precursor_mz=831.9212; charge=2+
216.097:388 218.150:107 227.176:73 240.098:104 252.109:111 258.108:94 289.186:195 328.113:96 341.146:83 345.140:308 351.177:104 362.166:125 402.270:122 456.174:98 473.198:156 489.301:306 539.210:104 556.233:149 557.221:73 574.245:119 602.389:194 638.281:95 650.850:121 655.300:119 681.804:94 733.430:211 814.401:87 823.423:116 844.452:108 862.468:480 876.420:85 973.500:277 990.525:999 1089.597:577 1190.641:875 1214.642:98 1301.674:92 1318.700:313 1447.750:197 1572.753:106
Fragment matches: 218.150 y(2) +AK, 289.186 y(3) +A, 402.270 y(4) +L, 489.301 y(5) +S, 602.389 y(6) +L, 733.430 y(7) +M, 862.468 y(8) +E, 990.525 y(9) +Q, 1089.597 y(10) +V, 1190.641 y(11) +T, 1318.700 y(12) +Q, 1447.750 y(13) +E, 216.097 b(2) +TN, 345.140 b(3) +E, 473.198 b(4) +Q, 574.245 b(5) +T, 844.452 y(8)-H2O, 973.500 y(9)-NH3, 1301.674 y(12)-NH3, 650.850 y(12)-H2O 2+, 328.113 b(3)-NH3, 456.174 b(4)-NH3, 556.233 b(5)-H2O, 557.221 b(5)-NH3, 655.300 b(6)-H2O, 240.098 int. EQ-H2O, 258.108 int. EQ
Interpretation: TNEQTVQEMLSLAAK (0.99)
Modified residues: none | Mass error: -1.0 ppm | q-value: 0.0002 | Measured neutral mass: 1661.828 Da

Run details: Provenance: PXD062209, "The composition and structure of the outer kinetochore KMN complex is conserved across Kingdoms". The biological source of the sample is Arabidopsis thaliana. Conditions of this sample: material: cell suspension culture; extract: GSrhino affinity purification, on-bead digest. Proteins were subjected to digestion with trypsin. Data were collected on Q Exactive.